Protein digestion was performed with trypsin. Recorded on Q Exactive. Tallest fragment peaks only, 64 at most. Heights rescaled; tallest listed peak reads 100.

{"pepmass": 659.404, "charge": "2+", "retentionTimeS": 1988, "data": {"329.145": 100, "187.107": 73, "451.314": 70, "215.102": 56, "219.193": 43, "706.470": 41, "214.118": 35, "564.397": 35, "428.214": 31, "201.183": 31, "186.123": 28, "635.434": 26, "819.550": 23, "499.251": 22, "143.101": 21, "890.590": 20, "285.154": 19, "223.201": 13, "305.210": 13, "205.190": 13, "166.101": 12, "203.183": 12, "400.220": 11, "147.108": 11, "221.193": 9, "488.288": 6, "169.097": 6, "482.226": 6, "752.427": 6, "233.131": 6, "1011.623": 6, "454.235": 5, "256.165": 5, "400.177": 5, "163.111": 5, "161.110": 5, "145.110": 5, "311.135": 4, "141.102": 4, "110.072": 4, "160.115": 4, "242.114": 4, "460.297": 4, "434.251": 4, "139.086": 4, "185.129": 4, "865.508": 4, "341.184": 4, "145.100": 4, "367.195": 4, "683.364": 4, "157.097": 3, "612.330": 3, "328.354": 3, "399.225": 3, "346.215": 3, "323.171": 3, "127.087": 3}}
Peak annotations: y1 = 451.314; y2 = 564.397; y3 = 635.434; y4 = 706.470; y5 = 819.550; y6 = 890.590; b2 = 215.102; b3 = 329.145; b4 = 428.214; b5 = 499.251; b6 = 612.330; b7 = 683.364; b3-H2O = 311.135; b5-NH3 = 482.226; a2 = 187.107; internal AI = 185.129; internal VN-CO = 186.123; internal VN = 214.118; internal AIA = 256.165; internal NVA = 285.154; whole tag = 305.210
Proposed sequence: DVNVAIAAIK[+304.2054]
Probability: 99%
Modifications: an iTRAQ 8-plex tag on K10
Monoisotopic mass: 1316.7971 Da